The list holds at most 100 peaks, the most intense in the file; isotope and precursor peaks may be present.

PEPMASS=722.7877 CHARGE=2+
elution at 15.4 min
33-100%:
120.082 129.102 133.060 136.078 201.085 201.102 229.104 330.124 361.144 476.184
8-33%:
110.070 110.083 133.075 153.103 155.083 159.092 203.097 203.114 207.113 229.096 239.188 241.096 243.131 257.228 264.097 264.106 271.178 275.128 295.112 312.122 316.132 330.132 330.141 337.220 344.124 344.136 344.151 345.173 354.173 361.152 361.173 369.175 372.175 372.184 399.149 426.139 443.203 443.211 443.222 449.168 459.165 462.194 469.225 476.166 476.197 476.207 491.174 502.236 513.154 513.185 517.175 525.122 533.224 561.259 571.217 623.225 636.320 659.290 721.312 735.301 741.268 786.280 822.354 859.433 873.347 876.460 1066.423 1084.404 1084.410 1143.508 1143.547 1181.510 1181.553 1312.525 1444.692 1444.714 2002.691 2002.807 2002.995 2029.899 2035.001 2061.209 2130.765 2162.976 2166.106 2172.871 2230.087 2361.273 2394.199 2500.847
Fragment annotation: y1 at 133.060, y2 at 264.097, y3 at 361.152, y4 at 476.184, y5 at 623.225, y6 at 786.280, b2 at 201.085, b3 at 330.132, b4 at 443.211, b6 at 659.290, b7 at 822.354, b9 at 1084.410, b11 at 1312.525, y3-NH3 at 344.124, b3-H2O at 312.122, b9-H2O at 1066.423, internal EEL at 372.175, imm. Y at 136.078
Peptide: AEELESYM[+15.9949]DPMN (0.99)
Modified residues: oxidation on M8 | Elemental formula: C59H89N13O25S2 | Monoisotopic mass: 1443.5534 Da | Error: +5.2 ppm | Matched intensity: 25% | Cleavages seen: 9 of 11 | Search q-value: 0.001 | Protein: 45 kDa calcium-binding protein (SDF4, Q9BRK5) | Position in protein: 300-311

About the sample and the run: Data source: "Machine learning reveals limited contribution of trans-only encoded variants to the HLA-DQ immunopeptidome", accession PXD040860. Sample source (organism): Homo sapiens. Peptides analyzed as is, no protease digest. Which instrument? TripleTOF 5600.